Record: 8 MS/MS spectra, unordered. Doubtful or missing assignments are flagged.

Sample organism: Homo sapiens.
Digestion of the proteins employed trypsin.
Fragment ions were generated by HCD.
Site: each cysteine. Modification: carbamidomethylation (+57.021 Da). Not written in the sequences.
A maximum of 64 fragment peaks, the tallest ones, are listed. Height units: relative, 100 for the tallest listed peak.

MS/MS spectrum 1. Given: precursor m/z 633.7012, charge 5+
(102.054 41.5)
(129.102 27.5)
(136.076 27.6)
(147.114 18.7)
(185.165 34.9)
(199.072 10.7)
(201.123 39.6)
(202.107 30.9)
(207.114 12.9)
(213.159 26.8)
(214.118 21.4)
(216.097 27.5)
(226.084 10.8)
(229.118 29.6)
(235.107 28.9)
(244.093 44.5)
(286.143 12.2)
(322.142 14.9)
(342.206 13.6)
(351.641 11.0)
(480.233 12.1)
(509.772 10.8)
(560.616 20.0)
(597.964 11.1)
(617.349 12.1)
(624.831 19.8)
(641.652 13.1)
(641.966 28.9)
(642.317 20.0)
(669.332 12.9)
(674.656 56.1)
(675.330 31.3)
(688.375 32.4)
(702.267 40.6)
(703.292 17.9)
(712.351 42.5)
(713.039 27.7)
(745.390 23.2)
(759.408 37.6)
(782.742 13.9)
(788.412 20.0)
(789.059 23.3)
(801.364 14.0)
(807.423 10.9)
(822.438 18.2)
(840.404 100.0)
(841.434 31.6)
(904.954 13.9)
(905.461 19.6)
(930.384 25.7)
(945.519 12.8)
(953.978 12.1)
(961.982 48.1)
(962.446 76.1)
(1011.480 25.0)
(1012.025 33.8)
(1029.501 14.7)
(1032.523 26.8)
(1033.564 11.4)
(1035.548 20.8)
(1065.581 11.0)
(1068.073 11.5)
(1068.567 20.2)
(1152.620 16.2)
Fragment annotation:
147.114 y1
840.404 y14^2+
1011.480 y17^2+
674.656 y17^3+
712.351 y18^3+
244.093 b2
702.267 b8
930.384 b10
129.102 y1-H2O
1029.501 y9-H2O
226.084 b2-H2O
216.097 a2
102.054 imm. E
136.076 imm. Y
Best match: NETGGGEGVEVLVNEPYEKDGEKGQYTHK at M+1 (confidence 0.75) or NETGGGEGVEVLVN(+0.98)EPYEKDGEKGQYTHK (confidence 0.15)
Protein: Phosphatidylinositol transfer protein alpha isoform (PITPNA, Q00169) | Position in protein: 32-60

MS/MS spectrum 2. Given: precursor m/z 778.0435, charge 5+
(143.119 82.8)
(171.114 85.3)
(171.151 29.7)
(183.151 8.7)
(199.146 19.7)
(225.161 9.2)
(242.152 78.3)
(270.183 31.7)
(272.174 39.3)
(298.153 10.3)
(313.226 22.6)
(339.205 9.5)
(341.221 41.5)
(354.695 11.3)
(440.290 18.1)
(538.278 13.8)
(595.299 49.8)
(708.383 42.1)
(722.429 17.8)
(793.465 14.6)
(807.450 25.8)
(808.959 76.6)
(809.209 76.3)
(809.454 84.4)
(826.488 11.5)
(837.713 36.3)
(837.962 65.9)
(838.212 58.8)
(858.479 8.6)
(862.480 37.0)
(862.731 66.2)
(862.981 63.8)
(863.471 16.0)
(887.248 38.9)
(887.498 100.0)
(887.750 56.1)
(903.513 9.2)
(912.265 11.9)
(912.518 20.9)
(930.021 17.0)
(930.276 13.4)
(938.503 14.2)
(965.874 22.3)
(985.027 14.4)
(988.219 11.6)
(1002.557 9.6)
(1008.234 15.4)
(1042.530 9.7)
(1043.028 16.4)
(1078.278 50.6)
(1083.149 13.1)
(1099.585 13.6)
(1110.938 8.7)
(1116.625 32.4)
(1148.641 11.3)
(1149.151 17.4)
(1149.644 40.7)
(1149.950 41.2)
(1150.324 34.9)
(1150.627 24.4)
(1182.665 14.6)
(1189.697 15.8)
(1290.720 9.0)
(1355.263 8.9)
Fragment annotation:
272.174 y2
538.278 y4
595.299 y5
298.153 y5^2+
708.383 y6
354.695 y6^2+
807.450 y7
938.503 y8
985.027 y17^2+
1042.530 y18^2+
1290.720 y23^2+
903.513 y24^3+
1008.234 y27^3+
1078.278 y29^3+
1116.625 y30^3+
1149.644 y31^3+
1182.665 y32^3+
171.114 b2
242.152 b3
341.221 b4
440.290 b5
143.119 a2
313.226 a4
270.183 int(VAV)
339.205 int(PIQ)
1043.028 y18^2+ 13C
Best match: AVAVVVDPIQSVKGKVVIDAFRLINANMMVLGHEPR (confidence 0.90)
Mods: none | Formula: C174H293N49O47S2 | Intensity explained: 40% | Protein: 26S proteasome non-ATPase regulatory subunit 14 (PSMD14, O00487) | Position in protein: 140-175 | Order not fixed by the main ion series: A1-V2, P8-I9, Q10-V12, G14-I18, A20-M28, H33-E34, P35-R36

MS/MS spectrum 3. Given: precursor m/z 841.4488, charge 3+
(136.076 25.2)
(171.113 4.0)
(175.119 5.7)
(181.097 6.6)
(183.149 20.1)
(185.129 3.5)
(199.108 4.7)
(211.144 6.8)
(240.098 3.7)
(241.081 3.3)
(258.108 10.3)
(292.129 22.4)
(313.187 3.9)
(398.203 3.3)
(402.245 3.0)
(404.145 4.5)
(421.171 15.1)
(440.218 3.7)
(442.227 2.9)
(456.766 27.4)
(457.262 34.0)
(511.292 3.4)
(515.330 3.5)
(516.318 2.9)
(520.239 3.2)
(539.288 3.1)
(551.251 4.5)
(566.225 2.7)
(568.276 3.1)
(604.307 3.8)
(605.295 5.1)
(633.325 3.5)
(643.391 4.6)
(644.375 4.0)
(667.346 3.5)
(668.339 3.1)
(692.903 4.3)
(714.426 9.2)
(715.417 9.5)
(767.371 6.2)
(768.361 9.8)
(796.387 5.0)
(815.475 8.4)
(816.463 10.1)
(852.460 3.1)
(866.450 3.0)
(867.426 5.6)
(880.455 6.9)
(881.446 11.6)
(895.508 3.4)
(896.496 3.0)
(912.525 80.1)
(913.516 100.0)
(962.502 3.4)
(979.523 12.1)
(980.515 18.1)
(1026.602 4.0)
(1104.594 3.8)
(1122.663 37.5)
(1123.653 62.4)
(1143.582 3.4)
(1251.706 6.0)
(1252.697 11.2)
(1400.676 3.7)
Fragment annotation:
175.119 y1
402.245 y3
515.330 y4
643.391 y5
714.426 y6
815.475 y7
912.525 y8
456.766 y8^2+
1122.663 y10
1251.706 y11
185.129 b2
313.187 b3
442.227 b4
605.295 b5
768.361 b6
881.446 b7
980.515 b8
1143.582 b9
1400.676 b11
895.508 y8-NH3
962.502 b8-H2O
398.203 int(PTAQ)
421.171 int(QQ(+0.98)Y)
440.218 int(YYL)
520.239 int(VYQE)
539.288 int(YYLV)
136.076 imm. Y
Best match: LAQQ(+0.98)YYLVYQEPIPTAQLVQR (confidence 0.90)
Mods: deamidation on Q4 | Formula: C117H180N28O34 | Intensity explained: 43% | Protein: Proteasome subunit alpha type-2 (PSMA2, P25787) | Position in protein: 93-113 | Order not fixed by the main ion series: L1-A2, P12-I13, V19-Q20

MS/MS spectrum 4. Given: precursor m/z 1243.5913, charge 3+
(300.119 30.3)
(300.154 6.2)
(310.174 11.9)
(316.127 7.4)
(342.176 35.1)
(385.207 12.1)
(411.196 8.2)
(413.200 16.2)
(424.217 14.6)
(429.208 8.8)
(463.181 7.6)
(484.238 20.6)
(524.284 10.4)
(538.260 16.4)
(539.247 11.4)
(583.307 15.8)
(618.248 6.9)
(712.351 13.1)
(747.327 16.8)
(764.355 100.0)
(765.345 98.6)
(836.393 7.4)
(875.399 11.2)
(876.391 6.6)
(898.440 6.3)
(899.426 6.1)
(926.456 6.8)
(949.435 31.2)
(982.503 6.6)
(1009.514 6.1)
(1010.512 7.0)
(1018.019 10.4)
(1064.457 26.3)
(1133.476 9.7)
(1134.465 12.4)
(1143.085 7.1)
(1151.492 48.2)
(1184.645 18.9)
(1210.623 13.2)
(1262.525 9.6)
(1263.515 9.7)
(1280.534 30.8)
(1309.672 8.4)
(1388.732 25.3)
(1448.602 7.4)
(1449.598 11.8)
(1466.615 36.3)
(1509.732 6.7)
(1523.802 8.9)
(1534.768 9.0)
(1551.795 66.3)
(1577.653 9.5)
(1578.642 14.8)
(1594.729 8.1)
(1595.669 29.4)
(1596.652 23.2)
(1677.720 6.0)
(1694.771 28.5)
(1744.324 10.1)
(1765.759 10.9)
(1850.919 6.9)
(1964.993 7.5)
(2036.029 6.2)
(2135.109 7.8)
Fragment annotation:
310.174 y2
424.217 y3
538.260 y4
764.355 y6
949.435 y8
342.176 b3
429.208 b4
926.456 b16^2+
1964.993 b17
2036.029 b18
2135.109 b19
747.327 y6-NH3
875.399 y7-NH3
1133.476 y10-NH3
1262.525 y11-NH3
1448.602 y12-NH3
1577.653 y13-NH3
411.196 b4-H2O
524.284 b5-H2O
898.440 b8-H2O
899.426 b8-NH3
1534.768 b13-H2O
1009.514 b18-H2O^2+
300.119 int(PSD)
300.154 int(DIA)
413.200 int(PSDI)
463.181 int(YPSD)
484.238 int(PSDIA)
583.307 int(PSDIAV)
618.248 int(PENNY)
1449.598 y12-NH3 13C
Best match: NQVSLTCLVK(+42.01)GFYPSDIAVEWESNGQPENNYK (confidence 0.90)
Mods: acetylation on K10 | Formula: C165H246N42O55S | Intensity explained: 43% | Order not fixed by the main ion series: N1-V3, L5-D16, E20-N24, G25-Q26, P27-E28, Y31-K32

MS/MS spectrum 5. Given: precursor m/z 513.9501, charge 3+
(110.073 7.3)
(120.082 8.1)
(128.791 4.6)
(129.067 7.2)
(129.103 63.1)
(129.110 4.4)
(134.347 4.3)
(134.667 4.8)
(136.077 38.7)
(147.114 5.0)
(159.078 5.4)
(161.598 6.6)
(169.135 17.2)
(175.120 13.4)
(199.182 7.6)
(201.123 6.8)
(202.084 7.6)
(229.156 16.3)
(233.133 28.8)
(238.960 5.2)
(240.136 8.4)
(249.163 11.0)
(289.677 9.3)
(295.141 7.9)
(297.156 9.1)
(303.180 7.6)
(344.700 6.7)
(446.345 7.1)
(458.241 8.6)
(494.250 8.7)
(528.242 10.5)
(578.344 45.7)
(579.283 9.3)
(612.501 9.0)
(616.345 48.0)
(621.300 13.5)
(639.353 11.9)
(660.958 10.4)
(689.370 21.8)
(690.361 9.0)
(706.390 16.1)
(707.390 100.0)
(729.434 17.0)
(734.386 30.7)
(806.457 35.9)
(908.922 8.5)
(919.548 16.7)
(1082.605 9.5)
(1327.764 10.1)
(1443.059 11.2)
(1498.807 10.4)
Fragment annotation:
147.114 y1
578.344 y5
289.677 y5^2+
707.390 y6
806.457 y7
919.548 y8
1082.605 y9
706.390 y12^2+
129.067 b2
458.241 b5
621.300 b6
734.386 b7
129.103 y1-H2O
689.370 y6-H2O
690.361 y6-NH3
159.078 int(AS)
202.084 int(SN)
120.082 imm. F
136.077 imm. Y
Best match: GASNKYLVEFRAGK (confidence 0.99)
Mods: none | Formula: C69H110N20O20 | Intensity explained: 56% | Protein: Proteasomal ubiquitin receptor ADRM1 (ADRM1, Q16186) | Position in protein: 17-30 | Order not fixed by the main ion series: G1-A2, S3-K5, F10-G13

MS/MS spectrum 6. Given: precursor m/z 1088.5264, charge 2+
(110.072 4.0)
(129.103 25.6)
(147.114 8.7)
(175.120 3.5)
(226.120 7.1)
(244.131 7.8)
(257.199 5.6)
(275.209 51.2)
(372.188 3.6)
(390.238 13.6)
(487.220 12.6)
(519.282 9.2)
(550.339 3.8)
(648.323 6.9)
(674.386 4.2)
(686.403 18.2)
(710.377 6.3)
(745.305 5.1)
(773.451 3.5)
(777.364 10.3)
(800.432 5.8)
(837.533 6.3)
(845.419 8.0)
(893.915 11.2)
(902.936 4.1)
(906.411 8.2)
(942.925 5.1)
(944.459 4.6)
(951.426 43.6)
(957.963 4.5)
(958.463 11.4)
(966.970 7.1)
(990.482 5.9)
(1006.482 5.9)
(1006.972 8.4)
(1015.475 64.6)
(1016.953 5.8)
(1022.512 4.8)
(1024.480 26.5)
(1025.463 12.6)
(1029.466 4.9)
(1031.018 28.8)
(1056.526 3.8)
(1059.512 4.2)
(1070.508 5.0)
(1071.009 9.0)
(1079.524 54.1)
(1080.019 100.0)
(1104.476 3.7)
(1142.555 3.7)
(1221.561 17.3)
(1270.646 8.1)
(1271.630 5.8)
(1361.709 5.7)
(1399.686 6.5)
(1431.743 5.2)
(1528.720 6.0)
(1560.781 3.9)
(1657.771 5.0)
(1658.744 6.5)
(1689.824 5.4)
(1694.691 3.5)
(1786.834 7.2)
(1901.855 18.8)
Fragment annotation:
147.114 y1
275.209 y2
390.238 y3
519.282 y4
648.323 y5
777.364 y6
906.411 y7
1431.743 y11
1560.781 y12
1689.824 y13
845.419 y13^2+
902.936 y14^2+
966.970 y15^2+
1031.018 y16^2+
244.131 b2
372.188 b3
487.220 b4
745.305 b6
1029.466 b8
1142.555 b9
1270.646 b10
1399.686 b11
1528.720 b12
1657.771 b13
1786.834 b14
893.915 b14^2+
1901.855 b15
951.426 b15^2+
1015.475 b16^2+
129.103 y1-H2O
257.199 y2-H2O
957.963 y15-H2O^2+
958.463 y15-NH3^2+
1022.512 y16-NH3^2+
226.120 b2-H2O
942.925 b15-NH3^2+
1006.482 b16-H2O^2+
1006.972 b16-NH3^2+
1079.524 prec-H2O^2+
1080.019 prec-NH3^2+
Best match: DKQDEEQRLKEEEEDKK (confidence 0.99)
Mods: none | Formula: C88H146N26O38 | Intensity explained: 78% | Protein: Calreticulin (CALR, P27797) | Position in protein: 359-375 | Order not fixed by the main ion series: Q7-R8

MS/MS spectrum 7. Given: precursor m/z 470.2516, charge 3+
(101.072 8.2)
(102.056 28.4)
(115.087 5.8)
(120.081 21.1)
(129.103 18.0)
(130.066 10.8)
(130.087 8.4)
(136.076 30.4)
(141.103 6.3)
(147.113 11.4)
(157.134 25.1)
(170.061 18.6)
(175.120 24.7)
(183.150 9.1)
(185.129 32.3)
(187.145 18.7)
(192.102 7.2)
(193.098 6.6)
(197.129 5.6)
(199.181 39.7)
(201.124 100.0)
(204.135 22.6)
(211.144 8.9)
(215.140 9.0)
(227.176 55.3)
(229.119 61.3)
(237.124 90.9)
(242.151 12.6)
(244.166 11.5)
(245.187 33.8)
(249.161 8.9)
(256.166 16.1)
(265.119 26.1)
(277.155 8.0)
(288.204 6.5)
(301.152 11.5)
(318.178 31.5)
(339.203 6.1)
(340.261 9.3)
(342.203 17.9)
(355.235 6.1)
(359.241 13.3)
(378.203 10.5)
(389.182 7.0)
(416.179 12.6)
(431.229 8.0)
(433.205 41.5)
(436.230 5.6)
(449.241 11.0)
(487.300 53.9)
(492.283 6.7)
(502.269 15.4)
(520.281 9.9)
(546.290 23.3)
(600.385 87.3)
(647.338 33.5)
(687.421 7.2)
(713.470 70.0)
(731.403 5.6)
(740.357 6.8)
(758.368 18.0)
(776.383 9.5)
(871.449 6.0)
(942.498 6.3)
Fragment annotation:
147.113 y1
204.135 y2
318.178 y3
433.205 y4
546.290 y5
647.338 y6
776.383 y7
265.119 b2
378.203 b3
449.241 b4
520.281 b5
129.103 y1-H2O
130.087 y1-NH3
301.152 y3-NH3
416.179 y4-NH3
758.368 y7-H2O
871.449 y8-H2O
436.230 y8-H2O^2+
942.498 y9-H2O
431.229 b4-H2O
502.269 b5-H2O
237.124 a2
492.283 a5
256.166 int(LAA)
102.056 imm. E
136.076 imm. Y
Best match: TYLAALETLDNGK (confidence 0.99)
Mods: none | Formula: C62H101N15O22 | Intensity explained: 38% | Protein: Aldehyde dehydrogenase, mitochondrial (ALDH2, P05091) | Position in protein: 117-129 | Order not fixed by the main ion series: T1-Y2

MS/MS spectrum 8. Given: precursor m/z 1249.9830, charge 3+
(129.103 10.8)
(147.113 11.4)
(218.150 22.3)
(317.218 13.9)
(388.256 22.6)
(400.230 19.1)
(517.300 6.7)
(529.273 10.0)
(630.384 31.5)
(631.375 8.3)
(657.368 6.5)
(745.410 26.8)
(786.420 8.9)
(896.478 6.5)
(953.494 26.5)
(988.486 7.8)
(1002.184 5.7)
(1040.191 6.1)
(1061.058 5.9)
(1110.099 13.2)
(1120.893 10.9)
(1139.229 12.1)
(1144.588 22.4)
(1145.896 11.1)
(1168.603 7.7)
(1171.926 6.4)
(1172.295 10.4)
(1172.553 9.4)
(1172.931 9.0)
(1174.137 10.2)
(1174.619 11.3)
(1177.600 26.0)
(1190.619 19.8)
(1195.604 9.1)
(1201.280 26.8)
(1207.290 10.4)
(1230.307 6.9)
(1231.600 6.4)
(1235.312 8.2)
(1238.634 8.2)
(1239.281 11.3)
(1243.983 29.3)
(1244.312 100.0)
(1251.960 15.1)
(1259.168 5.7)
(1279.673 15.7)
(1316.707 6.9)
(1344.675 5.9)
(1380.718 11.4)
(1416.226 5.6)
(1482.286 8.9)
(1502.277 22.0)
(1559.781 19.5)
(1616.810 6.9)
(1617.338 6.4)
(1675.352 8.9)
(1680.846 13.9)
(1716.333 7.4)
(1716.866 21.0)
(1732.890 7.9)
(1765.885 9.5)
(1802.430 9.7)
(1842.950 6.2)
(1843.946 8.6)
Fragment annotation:
147.113 y1
218.150 y2
317.218 y3
388.256 y4
517.300 y5
630.384 y6
745.410 y7
988.486 y10
1231.600 y12
1344.675 y13
1842.950 y18
1279.673 y24^2+
400.230 b3
529.273 b4
657.368 b5
786.420 b6
1190.619 b9
953.494 b15^2+
1110.099 b18^2+
1174.137 b19^2+
1259.168 b21^2+
1380.718 b23^2+
1416.226 b24^2+
1502.277 b26^2+
1559.781 b27^2+
1680.846 b29^2+
1765.885 b31^2+
129.103 y1-H2O
1243.983 prec-H2O^3+
1244.312 prec-NH3^3+
1843.946 y18 13C
Best match: KRDEKEKFEPTVFRDTLVQGLNEAGDDLEAVAK (confidence 0.99)
Mods: none | Formula: C163H263N45O56 | Intensity explained: 60% | Protein: eIF5-mimic protein 1 (BZW2, Q9Y6E2) | Position in protein: 18-50 | Order not fixed by the main ion series: K1-D3, K7-E9, P10-D15, T16-V18, N22-E23, G25-D26